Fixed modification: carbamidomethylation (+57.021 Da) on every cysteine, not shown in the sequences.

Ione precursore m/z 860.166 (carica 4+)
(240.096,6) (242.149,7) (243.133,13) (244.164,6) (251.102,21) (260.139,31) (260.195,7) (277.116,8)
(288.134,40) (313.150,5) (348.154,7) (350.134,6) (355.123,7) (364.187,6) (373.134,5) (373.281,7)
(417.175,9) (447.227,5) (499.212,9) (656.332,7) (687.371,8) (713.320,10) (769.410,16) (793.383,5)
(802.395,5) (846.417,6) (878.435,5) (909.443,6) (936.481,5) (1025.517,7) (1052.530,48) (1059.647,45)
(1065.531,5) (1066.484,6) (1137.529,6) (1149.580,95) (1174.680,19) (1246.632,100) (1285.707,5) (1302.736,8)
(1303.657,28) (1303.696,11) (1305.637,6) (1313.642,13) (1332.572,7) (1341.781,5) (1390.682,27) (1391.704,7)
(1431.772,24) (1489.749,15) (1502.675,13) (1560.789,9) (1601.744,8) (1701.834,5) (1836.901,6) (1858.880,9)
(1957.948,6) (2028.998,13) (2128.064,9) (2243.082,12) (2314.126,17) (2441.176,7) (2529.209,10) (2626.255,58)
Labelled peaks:
1246.632: y(11)
1149.580: y(10)
2626.255: y(25)
1052.530: y(9)
1303.657: y(12)
1390.682: y(13)
251.102: b(2)
2314.126: y(22)
769.410: y(6)
1489.749: y(14)
243.133: int(IE)
1502.675: b(14)
1313.642: y(25)++
2243.082: y(21)
2529.209: y(24)
713.320: b(6)
1560.789: y(15)
277.116: int(FE)
1601.744: b(15)
348.154: int(FEA)
656.332: y(5)
1332.572: b(12)
364.187: b(3)
350.134: int(EGY)
909.443: b(8)
1836.901: y(17)
447.227: int(YVPS)
313.150: int(PSQ)
Proposed peptide: SYIEGYVPSQADVAVFEAVSGPPPADLCHALR, carrying a sodium ion in place of a proton (+21.982 Da) at an undetermined site
Chance of being right: 0.90
Protein: Elongation factor 1-beta (Eef1b, O70251)

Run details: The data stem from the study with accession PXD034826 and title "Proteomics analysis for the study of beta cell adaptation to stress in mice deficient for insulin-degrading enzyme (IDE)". Sample species: Mus musculus. The enzyme used for digestion was trypsin. The experiment used timsTOF as its mass spectrometer. Fragments with a clear isotope pattern were recalculated as singly charged ions.